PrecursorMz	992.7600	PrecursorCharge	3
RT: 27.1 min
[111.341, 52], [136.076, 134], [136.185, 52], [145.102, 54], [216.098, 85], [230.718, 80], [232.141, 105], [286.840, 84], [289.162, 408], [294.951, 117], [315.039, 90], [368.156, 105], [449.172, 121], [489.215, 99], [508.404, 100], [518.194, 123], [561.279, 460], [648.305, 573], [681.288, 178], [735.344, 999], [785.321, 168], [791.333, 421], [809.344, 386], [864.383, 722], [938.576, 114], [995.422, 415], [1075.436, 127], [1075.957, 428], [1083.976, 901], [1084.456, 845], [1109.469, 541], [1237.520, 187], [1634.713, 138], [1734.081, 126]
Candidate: QSSYSQQPYNNQGQQQNMESSGSQGGR as its M+1 isotope - toss-up, 40%; or QSSYSQQPYNN(+0.98)QGQQQNMESSGSQGGR - long shot, 15%; or QSSYSQQPYN(+0.98)NQGQQQNMESSGSQGGR - long shot, 10%; or QSSYSQQPYNNQ(+0.98)GQQQNMESSGSQGGR - long shot, 10%
Neutral mass: 2975.258 Da (M+1 peak)
Assigned peaks (best match):
735.344 y8
1083.976 y20(2+)
864.383 y9
648.305 y7
1109.469 y11
561.279 y6
791.333 b7-H2O
995.422 y10
289.162 y3
809.344 b7
1237.520 y12
681.288 b6
136.076 Y immonium
449.172 b4-NH3
232.141 y2
489.215 y10-H2O(2+)
216.098 b2

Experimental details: Material from Homo sapiens was analysed. Proteins were subjected to digestion with trypsin. Fragmentation | HCD.